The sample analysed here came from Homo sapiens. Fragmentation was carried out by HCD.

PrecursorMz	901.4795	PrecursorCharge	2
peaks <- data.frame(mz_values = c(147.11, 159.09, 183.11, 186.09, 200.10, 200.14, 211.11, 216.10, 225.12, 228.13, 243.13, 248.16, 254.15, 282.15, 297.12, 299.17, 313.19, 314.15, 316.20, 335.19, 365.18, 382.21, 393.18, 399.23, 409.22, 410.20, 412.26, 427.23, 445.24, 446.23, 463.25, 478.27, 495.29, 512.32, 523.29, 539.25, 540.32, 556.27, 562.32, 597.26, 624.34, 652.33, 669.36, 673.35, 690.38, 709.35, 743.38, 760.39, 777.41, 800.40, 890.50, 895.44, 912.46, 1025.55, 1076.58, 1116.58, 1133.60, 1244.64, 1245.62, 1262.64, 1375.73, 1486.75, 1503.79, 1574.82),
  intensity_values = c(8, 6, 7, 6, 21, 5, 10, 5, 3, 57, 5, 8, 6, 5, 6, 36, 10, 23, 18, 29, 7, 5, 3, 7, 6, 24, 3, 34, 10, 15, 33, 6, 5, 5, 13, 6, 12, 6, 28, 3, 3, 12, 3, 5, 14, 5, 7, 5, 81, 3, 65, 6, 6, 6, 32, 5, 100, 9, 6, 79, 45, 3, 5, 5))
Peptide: LNAQLEGWLSQVQSTK
Est. probability: 0.99
Elemental formula: C79H128N22O26 | Theoretical neutral mass: 1800.9370 Da | Precursor error: +4.1 ppm | Source protein: Protein MEMO1 (MEMO1, Q9Y316) | Taxon: Homo sapiens | Precursor neutral mass: 1800.944 Da | Order taken from the database: L1-N2
Labelled peaks:
y10 1133.60
y7 777.41
y11 1262.64
y8 890.50
b2 228.13
y12 1375.73
b3 299.17
b4 427.23
y4 463.25
y9 1076.58
y3 335.19
y5 562.32
b4-NH3 410.20
NAQ internal 314.15
AQ internal 200.10
y4-NH3 446.23
y6 690.38
b5-NH3 523.29
b6-NH3 652.33
b5 540.32
y4-H2O 445.24
b2-NH3 211.11
AQL internal 313.19
y11-H2O 1244.64
y1 147.11
y2 248.16
a4 399.23
y13-H2O^2 743.38
b8 912.46
imm W 159.09
b8-NH3 895.44
b9 1025.55
NA internal 186.09
y11-NH3 1245.62
b4-H2O 409.22
a2 200.14
b7-NH3 709.35
y14 1574.82
LE internal 243.13
a5 512.32
b3-NH3 282.15
SQ internal 216.10
y6-NH3 673.35
y13 1503.79
y10-NH3 1116.58
y7-NH3 760.39
LE-H2O internal 225.12
b6 669.36
y13-NH3 1486.75